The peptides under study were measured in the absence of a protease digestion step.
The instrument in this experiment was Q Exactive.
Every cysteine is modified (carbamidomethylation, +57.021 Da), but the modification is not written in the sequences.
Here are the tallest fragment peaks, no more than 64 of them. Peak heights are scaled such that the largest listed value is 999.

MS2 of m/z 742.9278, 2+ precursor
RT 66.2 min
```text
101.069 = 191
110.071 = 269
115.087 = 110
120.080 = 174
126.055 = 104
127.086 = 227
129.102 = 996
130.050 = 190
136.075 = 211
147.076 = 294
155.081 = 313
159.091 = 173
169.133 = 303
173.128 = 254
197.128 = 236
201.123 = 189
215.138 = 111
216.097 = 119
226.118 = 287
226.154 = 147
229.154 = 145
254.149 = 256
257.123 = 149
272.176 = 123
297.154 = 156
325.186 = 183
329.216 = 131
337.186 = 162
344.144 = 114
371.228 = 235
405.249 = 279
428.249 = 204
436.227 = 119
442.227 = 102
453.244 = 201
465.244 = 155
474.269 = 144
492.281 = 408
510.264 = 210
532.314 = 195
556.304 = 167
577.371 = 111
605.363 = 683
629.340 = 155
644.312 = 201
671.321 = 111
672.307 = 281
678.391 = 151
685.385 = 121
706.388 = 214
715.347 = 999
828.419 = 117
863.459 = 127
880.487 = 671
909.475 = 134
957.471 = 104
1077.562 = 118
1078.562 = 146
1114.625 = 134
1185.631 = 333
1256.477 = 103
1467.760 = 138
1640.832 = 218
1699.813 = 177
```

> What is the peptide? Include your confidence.
TVKYIPVQQGPVGV, probability 99%

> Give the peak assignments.
ion	m/z
Imm-Y	136.075
a2	173.128
b2	201.123
int(GPV)	254.149
int(PVQ)	325.186
b3	329.216
y4	371.228
int(KYI)	405.249
y5	428.249
int(PVQQ)	453.244
b4-H2O	474.269
b4	492.281
int(PVQQG)	510.264
y6	556.304
a5	577.371
b5	605.363
b6-NH3	685.385
y9-NH3	863.459
y9	880.487
b10	1114.625

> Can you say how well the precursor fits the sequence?
By calculation the m/z is 742.9272, which means an error of +0.8 ppm.